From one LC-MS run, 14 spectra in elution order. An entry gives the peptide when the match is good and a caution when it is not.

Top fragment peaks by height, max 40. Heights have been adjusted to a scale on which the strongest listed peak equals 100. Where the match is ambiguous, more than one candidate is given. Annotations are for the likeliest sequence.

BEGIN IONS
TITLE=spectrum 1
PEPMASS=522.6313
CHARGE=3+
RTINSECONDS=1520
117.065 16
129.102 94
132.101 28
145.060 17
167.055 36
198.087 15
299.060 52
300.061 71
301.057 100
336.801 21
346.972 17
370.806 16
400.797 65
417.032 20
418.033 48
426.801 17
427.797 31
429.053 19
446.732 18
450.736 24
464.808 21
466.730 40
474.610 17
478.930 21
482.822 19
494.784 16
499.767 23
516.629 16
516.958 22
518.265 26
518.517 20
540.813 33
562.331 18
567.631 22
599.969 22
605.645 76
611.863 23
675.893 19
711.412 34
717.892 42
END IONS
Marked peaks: [(117.065, "a2"), (132.101, "y1"), (145.060, "b2"), (198.087, "b3-H2O"), (474.610, "y14+++"), (516.629, "prec-H2O+++"), (516.958, "prec-H2O+++ M+1"), (562.331, "y11++"), (611.863, "y12++"), (675.893, "y13++"), (711.412, "y14++"), (717.892, "b15++")]
Sequences that fit: {"GSAQVKGHGKKVADAL": "fairly high, 90%"}

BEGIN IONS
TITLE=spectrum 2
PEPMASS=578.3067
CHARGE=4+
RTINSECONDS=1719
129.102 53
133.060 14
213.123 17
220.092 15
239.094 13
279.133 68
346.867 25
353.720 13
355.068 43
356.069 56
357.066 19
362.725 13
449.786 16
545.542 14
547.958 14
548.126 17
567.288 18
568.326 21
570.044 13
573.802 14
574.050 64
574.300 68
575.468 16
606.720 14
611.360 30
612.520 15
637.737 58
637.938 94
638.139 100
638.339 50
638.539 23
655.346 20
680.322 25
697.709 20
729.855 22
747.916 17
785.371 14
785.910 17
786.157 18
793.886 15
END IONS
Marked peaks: [(133.060, "y1"), (220.092, "y2"), (353.720, "b6-H2O++"), (362.725, "b6++"), (567.288, "y15+++"), (573.802, "prec-H2O++++"), (574.050, "prec-NH3++++"), (574.300, "prec-NH3++++ M+1"), (611.360, "b5"), (680.322, "y12++"), (697.709, "b18+++"), (729.855, "y13++"), (747.916, "b12++"), (785.371, "y14-NH3++"), (793.886, "y14++")]
Sequences that fit: {"QRTPKIQVYSRHPAENGKSN": "fairly high, 90%"}

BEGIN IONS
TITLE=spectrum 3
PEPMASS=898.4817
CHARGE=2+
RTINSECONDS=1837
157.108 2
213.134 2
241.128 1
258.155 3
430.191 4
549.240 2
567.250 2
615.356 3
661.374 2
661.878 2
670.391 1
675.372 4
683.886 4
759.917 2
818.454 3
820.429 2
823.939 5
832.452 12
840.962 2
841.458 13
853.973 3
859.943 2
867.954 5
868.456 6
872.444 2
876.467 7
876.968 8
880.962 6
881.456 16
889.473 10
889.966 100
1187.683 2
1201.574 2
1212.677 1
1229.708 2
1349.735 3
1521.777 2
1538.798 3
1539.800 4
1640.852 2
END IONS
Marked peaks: [(241.128, "b2-NH3"), (258.155, "b2"), (430.191, "y4"), (549.240, "y5-H2O"), (567.250, "y5"), (615.356, "b10++"), (675.372, "b11-NH3++"), (683.886, "b11++"), (820.429, "y14++"), (823.939, "b14-NH3++"), (832.452, "b14++"), (889.473, "prec-H2O++"), (889.966, "prec-NH3++"), (1212.677, "b10-NH3"), (1229.708, "b10"), (1349.735, "b11-NH3"), (1521.777, "y13-NH3"), (1538.798, "y13"), (1539.800, "y13 M+1")]
Sequences that fit: {"RTPKIQVYSRHPAEN": "fairly high, 90%"}

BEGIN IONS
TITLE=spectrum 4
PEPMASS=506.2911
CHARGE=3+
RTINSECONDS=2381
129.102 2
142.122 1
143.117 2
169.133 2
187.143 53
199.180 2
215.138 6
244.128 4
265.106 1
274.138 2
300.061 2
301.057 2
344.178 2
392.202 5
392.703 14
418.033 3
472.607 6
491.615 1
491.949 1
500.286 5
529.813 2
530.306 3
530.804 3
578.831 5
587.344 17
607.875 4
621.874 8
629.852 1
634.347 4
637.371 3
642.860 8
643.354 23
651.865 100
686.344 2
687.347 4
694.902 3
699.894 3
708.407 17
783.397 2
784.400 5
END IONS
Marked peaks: [(187.143, "a2"), (215.138, "b2"), (244.128, "y2"), (344.178, "b3"), (472.607, "y11+++"), (500.286, "prec-H2O+++"), (530.804, "y8++"), (578.831, "y9-NH3++"), (587.344, "y9++"), (637.371, "b10++"), (642.860, "y10-H2O++"), (643.354, "y10-NH3++"), (651.865, "y10++"), (699.894, "y11-NH3++"), (708.407, "y11++")]
Sequences that fit: {"TIELRTFQRKPQ": "fairly high, 90%"}

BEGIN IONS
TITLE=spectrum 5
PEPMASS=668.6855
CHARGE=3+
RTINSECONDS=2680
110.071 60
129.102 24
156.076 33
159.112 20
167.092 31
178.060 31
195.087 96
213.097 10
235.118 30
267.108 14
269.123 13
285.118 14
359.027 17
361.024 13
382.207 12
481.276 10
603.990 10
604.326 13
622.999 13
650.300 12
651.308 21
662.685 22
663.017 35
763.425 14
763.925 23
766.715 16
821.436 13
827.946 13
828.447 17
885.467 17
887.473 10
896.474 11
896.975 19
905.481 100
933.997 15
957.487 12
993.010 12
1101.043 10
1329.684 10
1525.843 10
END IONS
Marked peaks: [(110.071, "immonium H"), (156.076, "y1"), (195.087, "y2-H2O"), (213.097, "y2"), (269.123, "b3"), (382.207, "b4"), (481.276, "b5"), (662.685, "prec-H2O+++"), (663.017, "prec-H2O+++ M+1"), (763.425, "b14++"), (763.925, "b14++ M+1"), (827.946, "b15++"), (828.447, "b15++ M+1"), (887.473, "b16-H2O++"), (896.474, "b16++"), (896.975, "b16++ M+1"), (1525.843, "b14")]
Sequences that fit: {"PGNLVIKQRFSGIDEHGH": "medium, 70%", "GHPGNLVIKQRFSGIDEH": "very low, 20%"}
More than one sequence is compatible with the scan.

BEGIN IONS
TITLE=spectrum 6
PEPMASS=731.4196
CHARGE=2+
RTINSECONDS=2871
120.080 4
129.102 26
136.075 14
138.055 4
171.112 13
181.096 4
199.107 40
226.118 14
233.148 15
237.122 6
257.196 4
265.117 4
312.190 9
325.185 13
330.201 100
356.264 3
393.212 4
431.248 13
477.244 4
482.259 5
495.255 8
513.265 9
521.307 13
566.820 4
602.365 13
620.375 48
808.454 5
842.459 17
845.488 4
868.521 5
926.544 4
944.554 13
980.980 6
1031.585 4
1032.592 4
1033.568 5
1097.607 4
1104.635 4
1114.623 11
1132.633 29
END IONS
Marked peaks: [(136.075, "immonium Y"), (171.112, "internal TP-CO"), (181.096, "internal TP-H2O"), (199.107, "internal TP"), (226.118, "internal PQ"), (233.148, "y2"), (237.122, "a2"), (257.196, "internal KK"), (265.117, "b2"), (312.190, "y3-H2O"), (325.185, "internal VPQ"), (330.201, "y3"), (356.264, "internal KKV"), (393.212, "b3"), (431.248, "y4"), (513.265, "internal PQVST"), (521.307, "b4"), (566.820, "b10++"), (602.365, "b5-H2O"), (620.375, "b5"), (842.459, "y8"), (845.488, "b7"), (926.544, "b8-H2O"), (944.554, "b8"), (1031.585, "b9"), (1032.592, "b9 M+1"), (1104.635, "a10"), (1114.623, "b10-H2O"), (1132.633, "b10")]
Sequences that fit: {"YTKKVPQVSTPTL": "high, 99%"}

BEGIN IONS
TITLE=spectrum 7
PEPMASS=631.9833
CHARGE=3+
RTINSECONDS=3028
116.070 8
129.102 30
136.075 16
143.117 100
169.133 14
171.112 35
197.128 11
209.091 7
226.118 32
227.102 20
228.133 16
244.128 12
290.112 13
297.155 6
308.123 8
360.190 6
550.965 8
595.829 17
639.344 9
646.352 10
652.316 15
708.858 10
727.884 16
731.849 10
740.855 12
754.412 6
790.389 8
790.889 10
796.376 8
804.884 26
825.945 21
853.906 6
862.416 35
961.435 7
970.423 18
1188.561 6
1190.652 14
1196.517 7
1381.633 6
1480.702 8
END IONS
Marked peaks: [(116.070, "y1"), (136.075, "immonium Y"), (143.117, "a2"), (171.112, "b2"), (226.118, "y2-H2O"), (227.102, "y2-NH3"), (228.133, "b3"), (244.128, "y2"), (290.112, "internal GSY-H2O"), (297.155, "b4-H2O"), (308.123, "internal GSY"), (639.344, "y6-H2O"), (652.316, "y11++"), (708.858, "y12++"), (754.412, "y7"), (790.389, "y13++"), (790.889, "y13++ M+1"), (853.906, "y15-NH3++"), (862.416, "y15++")]
Sequences that fit: {"AVGSYIYDRDPEGKVQP": "high, 99%"}

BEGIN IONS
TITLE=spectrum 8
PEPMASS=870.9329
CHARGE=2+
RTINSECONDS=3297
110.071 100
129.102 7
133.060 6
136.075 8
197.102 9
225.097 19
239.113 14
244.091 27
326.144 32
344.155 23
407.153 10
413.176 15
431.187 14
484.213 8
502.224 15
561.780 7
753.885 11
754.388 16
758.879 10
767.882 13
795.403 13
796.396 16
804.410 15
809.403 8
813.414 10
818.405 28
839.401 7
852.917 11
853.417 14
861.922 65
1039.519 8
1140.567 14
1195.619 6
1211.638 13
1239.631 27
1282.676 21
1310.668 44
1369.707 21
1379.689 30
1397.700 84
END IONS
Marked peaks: [(110.071, "immonium H"), (136.075, "immonium Y"), (197.102, "internal SH-CO"), (225.097, "internal SH"), (239.113, "internal HT"), (244.091, "b2"), (326.144, "y3-H2O"), (344.155, "y3"), (407.153, "b3"), (413.176, "y4-H2O"), (431.187, "y4"), (484.213, "y5-H2O"), (502.224, "y5"), (561.780, "b9-H2O++"), (758.879, "b13-H2O++"), (767.882, "b13++"), (804.410, "y14-H2O++"), (809.403, "b14-H2O++"), (813.414, "y14++"), (818.405, "b14++"), (839.401, "b6"), (861.922, "prec-H2O++"), (1039.519, "b8"), (1140.567, "b9"), (1211.638, "a10"), (1239.631, "b10"), (1282.676, "a11"), (1310.668, "b11"), (1369.707, "a12"), (1379.689, "b12-H2O"), (1397.700, "b12")]
Sequences that fit: {"DQYYLRVTTVASHTS": "high, 99%"}

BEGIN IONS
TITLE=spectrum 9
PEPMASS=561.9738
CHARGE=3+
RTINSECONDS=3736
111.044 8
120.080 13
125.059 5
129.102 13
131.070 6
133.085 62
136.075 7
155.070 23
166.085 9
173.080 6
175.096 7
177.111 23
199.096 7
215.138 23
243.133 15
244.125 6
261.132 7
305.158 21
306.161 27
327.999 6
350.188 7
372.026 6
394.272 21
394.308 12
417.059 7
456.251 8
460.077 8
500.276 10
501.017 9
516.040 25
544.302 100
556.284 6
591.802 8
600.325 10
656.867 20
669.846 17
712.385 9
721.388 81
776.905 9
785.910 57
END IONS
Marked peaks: [(215.138, "a2"), (243.133, "b2"), (456.251, "b8++"), (600.325, "y11++"), (656.867, "y12++"), (721.388, "y13++"), (776.905, "y14-H2O++"), (785.910, "y14++")]
Sequences that fit: {"LEELARQAVDRALAE": "fairly high, 90%"}

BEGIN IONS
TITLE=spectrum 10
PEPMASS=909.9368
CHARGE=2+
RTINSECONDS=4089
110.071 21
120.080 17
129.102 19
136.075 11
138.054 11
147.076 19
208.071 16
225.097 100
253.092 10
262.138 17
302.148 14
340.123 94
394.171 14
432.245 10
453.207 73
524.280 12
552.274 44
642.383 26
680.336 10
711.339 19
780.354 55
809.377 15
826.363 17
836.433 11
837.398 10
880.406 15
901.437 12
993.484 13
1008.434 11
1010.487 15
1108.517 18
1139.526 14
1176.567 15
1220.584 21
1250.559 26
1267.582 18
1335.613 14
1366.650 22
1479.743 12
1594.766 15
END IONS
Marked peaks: [(110.071, "immonium H"), (147.076, "y1"), (225.097, "b2"), (253.092, "internal HD"), (340.123, "b3"), (453.207, "b4"), (524.280, "a5"), (552.274, "b5"), (680.336, "b6"), (711.339, "y6"), (780.354, "b14++"), (809.377, "b7"), (826.363, "y7"), (880.406, "b8"), (993.484, "b9"), (1010.487, "y9"), (1108.517, "b10"), (1139.526, "y10"), (1250.559, "y11-NH3"), (1267.582, "y11"), (1366.650, "y12"), (1479.743, "y13"), (1594.766, "y14")]
Sequences that fit: {"SHDLVQEAIDHAQDLQ": "high, 99%"}
Probably co-isolated: FPGFLENQKDPLAVDK, charge 2, m/z 909.48; its peaks: y2 262.138, b3 302.148, y4 432.245, y6 642.383, b10 1176.567

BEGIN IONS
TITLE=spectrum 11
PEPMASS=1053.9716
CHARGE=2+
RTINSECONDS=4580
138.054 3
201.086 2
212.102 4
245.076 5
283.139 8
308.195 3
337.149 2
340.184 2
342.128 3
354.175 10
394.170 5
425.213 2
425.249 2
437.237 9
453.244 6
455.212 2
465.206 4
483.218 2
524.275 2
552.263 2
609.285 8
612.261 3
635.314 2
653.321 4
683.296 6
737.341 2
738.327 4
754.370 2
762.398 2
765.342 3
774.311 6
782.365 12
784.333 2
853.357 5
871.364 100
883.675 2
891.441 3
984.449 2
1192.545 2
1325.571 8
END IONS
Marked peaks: [(201.086, "b2"), (212.102, "internal PN"), (245.076, "y2-H2O"), (283.139, "internal PNA"), (308.195, "internal IPP"), (340.184, "internal EIP"), (342.128, "internal PDE"), (354.175, "internal PNAA"), (437.237, "internal EIPP"), (453.244, "internal PNAAV"), (455.212, "internal PDEI"), (552.263, "internal PDEIP"), (609.285, "internal PPLEGD"), (612.261, "b6"), (683.296, "b7"), (754.370, "a8"), (765.342, "b8-NH3"), (774.311, "y7"), (782.365, "b8"), (853.357, "y8-H2O"), (871.364, "y8"), (984.449, "y9"), (1325.571, "y12")]
Sequences that fit: {"AEEPNAAVPDEIPPLEGDED": "fairly high, 90%"}

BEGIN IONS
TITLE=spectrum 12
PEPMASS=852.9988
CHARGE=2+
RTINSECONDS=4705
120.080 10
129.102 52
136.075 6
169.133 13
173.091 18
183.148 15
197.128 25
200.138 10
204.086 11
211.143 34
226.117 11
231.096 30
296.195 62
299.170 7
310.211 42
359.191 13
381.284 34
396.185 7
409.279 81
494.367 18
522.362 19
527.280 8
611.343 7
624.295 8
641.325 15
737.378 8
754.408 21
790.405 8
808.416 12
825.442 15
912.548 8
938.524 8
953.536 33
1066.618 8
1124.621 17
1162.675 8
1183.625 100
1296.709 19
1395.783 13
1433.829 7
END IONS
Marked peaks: [(169.133, "internal PV-CO"), (183.148, "a2"), (197.128, "internal PV"), (200.138, "internal AK"), (211.143, "b2"), (226.117, "internal PQ"), (231.096, "y2"), (296.195, "internal PVV"), (299.170, "internal NLA"), (310.211, "b3"), (359.191, "y3"), (381.284, "a4"), (409.279, "b4"), (494.367, "a5"), (522.362, "b5"), (527.280, "internal PQSTL"), (641.325, "internal PQSTLN"), (1162.675, "b11"), (1183.625, "y11"), (1296.709, "y12"), (1395.783, "y13")]
Sequences that fit: {"LPVVLPQSTLNLAKPD": "fairly high, 90%"}

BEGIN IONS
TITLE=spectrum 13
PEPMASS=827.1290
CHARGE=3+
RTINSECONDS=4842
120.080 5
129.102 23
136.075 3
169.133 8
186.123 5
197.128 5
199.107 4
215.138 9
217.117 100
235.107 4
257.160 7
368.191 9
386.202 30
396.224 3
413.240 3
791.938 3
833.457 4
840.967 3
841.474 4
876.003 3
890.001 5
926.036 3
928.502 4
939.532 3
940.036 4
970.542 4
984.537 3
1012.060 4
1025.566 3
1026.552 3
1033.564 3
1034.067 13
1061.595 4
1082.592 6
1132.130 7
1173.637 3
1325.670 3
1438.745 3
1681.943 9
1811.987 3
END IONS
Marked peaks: [(120.080, "b3-H2O++"), (169.133, "internal VP-CO"), (186.123, "internal GK"), (197.128, "internal VP"), (199.107, "y2-H2O"), (217.117, "y2"), (257.160, "b3"), (368.191, "b4-H2O"), (386.202, "b4"), (396.224, "internal PGLQ"), (413.240, "y4"), (840.967, "y14-H2O++"), (841.474, "y14-NH3++"), (970.542, "y16++"), (984.537, "b17++"), (1025.566, "b18-NH3++"), (1034.067, "b18++"), (1082.592, "b19++"), (1132.130, "b20++")]
Sequences that fit: {"AGKEPGLQIWRVEKFDLVPVPT": "fairly high, 90%"}

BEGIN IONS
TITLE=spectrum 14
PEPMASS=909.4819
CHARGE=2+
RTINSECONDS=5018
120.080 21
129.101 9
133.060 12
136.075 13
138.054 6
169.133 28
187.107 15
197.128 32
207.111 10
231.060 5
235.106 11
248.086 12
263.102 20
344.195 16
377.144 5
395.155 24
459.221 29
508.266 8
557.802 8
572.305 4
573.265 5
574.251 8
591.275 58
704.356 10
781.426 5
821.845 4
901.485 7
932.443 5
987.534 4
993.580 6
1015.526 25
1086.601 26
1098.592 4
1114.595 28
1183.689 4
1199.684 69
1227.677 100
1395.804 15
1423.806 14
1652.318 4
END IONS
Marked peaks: [(120.080, "immonium F"), (133.060, "y1"), (136.075, "immonium Y"), (169.133, "internal PV-CO"), (187.107, "internal SV"), (197.128, "internal PV"), (207.111, "a2"), (231.060, "y2-NH3"), (235.106, "b2"), (248.086, "y2"), (263.102, "internal FD"), (344.195, "internal PVF"), (377.144, "y3-H2O"), (395.155, "y3"), (459.221, "internal PVFD"), (508.266, "b9++"), (557.802, "b10++"), (573.265, "y5-H2O"), (574.251, "y5-NH3"), (591.275, "y5"), (704.356, "y6"), (901.485, "b8"), (987.534, "a9"), (1015.526, "b9"), (1086.601, "a10"), (1114.595, "b10"), (1199.684, "a11"), (1227.677, "b11"), (1395.804, "a13"), (1423.806, "b13")]
Sequences that fit: {"AYPRISVNNVLPVFDN": "high, 99%"}

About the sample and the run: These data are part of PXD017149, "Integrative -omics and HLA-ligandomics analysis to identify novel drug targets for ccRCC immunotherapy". Taxonomy: Homo sapiens. Conditions of this sample: material: tumor tissue; clinical group: clear cell renal cell carcinoma; extract: HLA class II peptides (Tü39 and L243 immunoprecipitation). Peptides analyzed as is, no protease digest. The spectra come from LTQ Orbitrap, and fragmentation was by HCD.